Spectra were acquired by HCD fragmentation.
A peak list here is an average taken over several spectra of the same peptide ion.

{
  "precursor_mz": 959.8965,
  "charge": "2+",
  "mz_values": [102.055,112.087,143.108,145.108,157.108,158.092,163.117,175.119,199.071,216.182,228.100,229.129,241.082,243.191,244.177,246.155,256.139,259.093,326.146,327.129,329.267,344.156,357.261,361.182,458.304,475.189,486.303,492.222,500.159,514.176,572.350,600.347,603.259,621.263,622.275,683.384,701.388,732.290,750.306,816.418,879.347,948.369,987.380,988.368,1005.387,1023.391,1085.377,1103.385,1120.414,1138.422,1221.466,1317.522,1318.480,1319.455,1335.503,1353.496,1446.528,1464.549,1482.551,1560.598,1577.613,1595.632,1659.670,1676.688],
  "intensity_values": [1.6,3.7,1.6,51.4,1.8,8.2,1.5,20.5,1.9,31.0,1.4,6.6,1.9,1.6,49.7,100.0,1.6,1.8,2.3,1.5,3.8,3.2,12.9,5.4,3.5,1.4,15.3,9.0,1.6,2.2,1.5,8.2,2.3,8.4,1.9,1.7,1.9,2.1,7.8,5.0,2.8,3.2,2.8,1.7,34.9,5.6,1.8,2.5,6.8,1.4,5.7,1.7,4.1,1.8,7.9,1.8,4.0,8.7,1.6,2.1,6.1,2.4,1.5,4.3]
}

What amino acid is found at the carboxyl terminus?
That is arginine (R).

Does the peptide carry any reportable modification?
Yes, this peptide carries an iTRAQ 4-plex tag on the N-terminus and phosphorylation on S8.

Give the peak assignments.
175.12 y1 +R; 246.16 y2 +A; 361.18 y3 +D; 492.22 y4 +M; 621.26 y5 +E; 750.31 y6 +E; 879.35 y7 +E; 244.18 b1 +(+144.10)-V; 357.26 b2 +I; 486.30 b3 +E; 600.35 b4 +N; 701.39 b5 +T; 816.42 b6 +D; 157.11 y1-H2O; 158.09 y1-NH3; 229.13 y2-NH3; 344.16 y3-NH3; 603.26 y5-H2O; 732.29 y6-H2O; 948.37 y8-H3PO4; 1005.39 y9-H3PO4; 1120.41 y10-H3PO4; 1221.47 y11-H3PO4; 1335.50 y12-H3PO4; 1464.55 y13-H3PO4; 683.38 b5-H2O; 216.18 a1; 329.27 a2; 458.30 a3; 572.35 a4; 241.08 internal EE-H2O; 259.09 internal EE; 102.06 immonium E; 112.09 immonium R-NH3; 145.11 tag ion; 622.28 y5 13C

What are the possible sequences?
(+144.10)-VIENTDGS(+79.97)EEEMDAR
Certainty: 99%
Other candidates: none

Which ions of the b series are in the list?
b1, b2, b3, b4, b5 and b6.

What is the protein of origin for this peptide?
Myosin-11 (Myh11, O08638), residues 1947 to 1961.

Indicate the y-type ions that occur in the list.
y1, y2, y3, y4, y5, y6 and y7.